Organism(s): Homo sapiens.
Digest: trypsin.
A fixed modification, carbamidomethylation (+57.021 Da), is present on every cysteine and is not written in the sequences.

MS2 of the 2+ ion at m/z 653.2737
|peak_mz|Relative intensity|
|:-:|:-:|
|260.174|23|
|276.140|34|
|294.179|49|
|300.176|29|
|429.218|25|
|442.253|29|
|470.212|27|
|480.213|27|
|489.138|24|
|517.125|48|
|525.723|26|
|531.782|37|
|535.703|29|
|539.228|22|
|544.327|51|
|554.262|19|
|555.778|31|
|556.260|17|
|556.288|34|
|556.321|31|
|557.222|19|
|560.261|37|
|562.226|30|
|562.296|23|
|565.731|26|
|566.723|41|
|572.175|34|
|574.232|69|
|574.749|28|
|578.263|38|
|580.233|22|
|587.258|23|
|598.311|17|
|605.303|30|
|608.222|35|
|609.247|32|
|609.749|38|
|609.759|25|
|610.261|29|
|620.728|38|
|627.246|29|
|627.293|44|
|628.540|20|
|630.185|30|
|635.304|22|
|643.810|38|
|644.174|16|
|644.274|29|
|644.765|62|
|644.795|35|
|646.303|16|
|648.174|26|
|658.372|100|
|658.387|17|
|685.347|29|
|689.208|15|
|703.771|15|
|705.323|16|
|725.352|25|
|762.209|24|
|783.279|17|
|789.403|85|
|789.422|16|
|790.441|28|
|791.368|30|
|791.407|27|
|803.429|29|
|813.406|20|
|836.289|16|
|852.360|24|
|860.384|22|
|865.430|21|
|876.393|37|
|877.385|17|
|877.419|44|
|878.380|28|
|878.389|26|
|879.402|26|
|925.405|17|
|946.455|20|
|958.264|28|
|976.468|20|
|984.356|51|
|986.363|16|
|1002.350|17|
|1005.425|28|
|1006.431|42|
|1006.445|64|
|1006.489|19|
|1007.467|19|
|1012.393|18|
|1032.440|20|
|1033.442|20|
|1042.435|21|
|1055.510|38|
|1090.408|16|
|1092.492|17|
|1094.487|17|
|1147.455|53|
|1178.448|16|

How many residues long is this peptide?
Number of residues: 10.

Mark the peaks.
294.179 y2
544.327 y4
658.372 y5
789.403 y6
1032.440 y7
1147.455 y8
574.232 y8²⁺
609.759 y9²⁺
517.125 b4
648.174 b5
762.209 b6
565.731 y8-NH3²⁺
489.138 a4
644.274 parent-H2O²⁺
644.765 parent-NH3²⁺
610.261 y9²⁺ iso1
1033.442 y7 iso1

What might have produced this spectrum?
SADY(ph)MNLHFK (0.99)

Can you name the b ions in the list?
b4, b5 and b6.